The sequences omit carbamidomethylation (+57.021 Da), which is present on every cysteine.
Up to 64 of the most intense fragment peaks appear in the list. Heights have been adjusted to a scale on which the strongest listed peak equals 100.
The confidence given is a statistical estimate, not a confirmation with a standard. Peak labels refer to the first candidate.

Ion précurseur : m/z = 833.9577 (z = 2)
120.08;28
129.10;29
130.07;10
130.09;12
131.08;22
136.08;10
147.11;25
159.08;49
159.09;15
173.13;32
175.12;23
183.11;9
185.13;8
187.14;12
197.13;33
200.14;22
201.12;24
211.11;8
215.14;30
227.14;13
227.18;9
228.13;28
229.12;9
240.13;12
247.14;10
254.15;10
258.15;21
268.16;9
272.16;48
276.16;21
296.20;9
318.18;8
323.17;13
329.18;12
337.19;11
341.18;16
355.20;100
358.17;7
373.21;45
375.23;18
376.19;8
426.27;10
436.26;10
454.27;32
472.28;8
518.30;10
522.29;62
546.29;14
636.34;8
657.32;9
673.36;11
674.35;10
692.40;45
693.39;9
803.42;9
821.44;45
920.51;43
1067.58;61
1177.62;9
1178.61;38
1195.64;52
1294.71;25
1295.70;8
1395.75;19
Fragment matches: [(147.11, "y(1)+ +K"), (375.23, "y(3)+ +VE"), (522.29, "y(4)+ +F"), (692.40, "y(6)+ +GI"), (821.44, "y(7)+ +Q[+0.9840]"), (920.51, "y(8)+ +V"), (1067.58, "y(9)+ +F"), (1195.64, "y(10)+ +Q"), (1294.71, "y(11)+ +V"), (1395.75, "y(12)+ +T"), (159.08, "b(2)+ +SA"), (272.16, "b(3)+ +L"), (373.21, "b(4)+ +T"), (472.28, "b(5)+ +V"), (129.10, "y(1)-H2O+"), (130.09, "y(1)-NH3+"), (258.15, "y(2)-H2O+"), (1177.62, "y(10)-H2O+"), (1178.61, "y(10)-NH3+"), (254.15, "b(3)-H2O+"), (355.20, "b(4)-H2O+"), (454.27, "b(5)-H2O+"), (131.08, "a(2)+"), (173.13, "internal TV-CO"), (183.11, "internal TV-H2O"), (185.13, "internal AL"), (187.14, "internal LT-CO"), (197.13, "internal LT-H2O"), (200.14, "internal VQ-CO"), (201.12, "internal TV"), (215.14, "internal LT"), (228.13, "internal VQ"), (229.12, "internal VQ[+0.9840]"), (247.14, "internal FV"), (318.18, "internal GIF"), (329.18, "internal TVQ"), (376.19, "internal FVQ[+0.9840]"), (120.08, "immonium F")]
Shortlist:
#1 SALTVQFVQ[+0.9840]GIFVEK | very strong, 99%
PTMs: deamidation on Q9 | Elemental formula: C78H123N17O23 | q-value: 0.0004 | Precursor neutral mass: 1665.901 Da | Order not shown by the fragments: S1-A2, G10-I11, V13-E14

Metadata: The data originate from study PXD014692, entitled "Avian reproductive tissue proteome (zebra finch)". Derived from Taeniopygia guttata. Experimental condition: run type: fraction series; extract: RIPA buffer protein extract, SDS-PAGE in-gel tryptic digest. The digestion used trypsin. Fragmentation: HCD; instrument: Q Exactive.